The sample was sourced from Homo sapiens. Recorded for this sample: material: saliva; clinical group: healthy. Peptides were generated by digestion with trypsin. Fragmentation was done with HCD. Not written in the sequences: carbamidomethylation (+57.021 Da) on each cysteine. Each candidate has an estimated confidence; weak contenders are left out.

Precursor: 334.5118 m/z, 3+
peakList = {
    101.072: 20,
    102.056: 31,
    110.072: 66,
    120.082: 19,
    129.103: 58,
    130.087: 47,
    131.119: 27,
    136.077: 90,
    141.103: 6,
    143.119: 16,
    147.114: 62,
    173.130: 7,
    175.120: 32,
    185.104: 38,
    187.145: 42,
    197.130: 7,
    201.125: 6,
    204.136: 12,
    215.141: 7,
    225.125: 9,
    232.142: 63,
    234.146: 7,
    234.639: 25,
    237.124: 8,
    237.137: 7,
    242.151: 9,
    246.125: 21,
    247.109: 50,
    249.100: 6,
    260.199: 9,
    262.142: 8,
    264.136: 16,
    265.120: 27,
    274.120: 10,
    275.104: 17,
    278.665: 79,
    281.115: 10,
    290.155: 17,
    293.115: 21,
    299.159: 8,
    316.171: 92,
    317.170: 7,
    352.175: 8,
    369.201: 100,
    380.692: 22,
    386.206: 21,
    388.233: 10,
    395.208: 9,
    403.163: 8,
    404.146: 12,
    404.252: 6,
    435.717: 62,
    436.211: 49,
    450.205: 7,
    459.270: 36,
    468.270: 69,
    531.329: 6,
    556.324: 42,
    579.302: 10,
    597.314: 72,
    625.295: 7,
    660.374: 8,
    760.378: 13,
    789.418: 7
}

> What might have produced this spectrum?
IQYEVHGR
Probability correct: 99%

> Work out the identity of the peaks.
101.072 Q immonium; 102.056 E immonium; 110.072 H immonium; 136.077 Y immonium; 175.120 y1; 185.104 y3++; 225.125 b2-NH3; 232.142 y2; 234.639 y4++; 237.137 int(VH); 242.151 b2; 265.120 int(YE-CO); 275.104 int(YE-H2O); 290.155 y5-H2O++; 293.115 int(YE); 299.159 y5++; 352.175 y3-NH3; 369.201 y3; 380.692 y6++; 435.717 y7-H2O++; 436.211 y7-NH3++; 468.270 y4; 579.302 y5-H2O; 597.314 y5; 760.378 y6

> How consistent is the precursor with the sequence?
Expected m/z 334.5103; deviation +4.5 ppm.

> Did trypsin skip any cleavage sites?
No.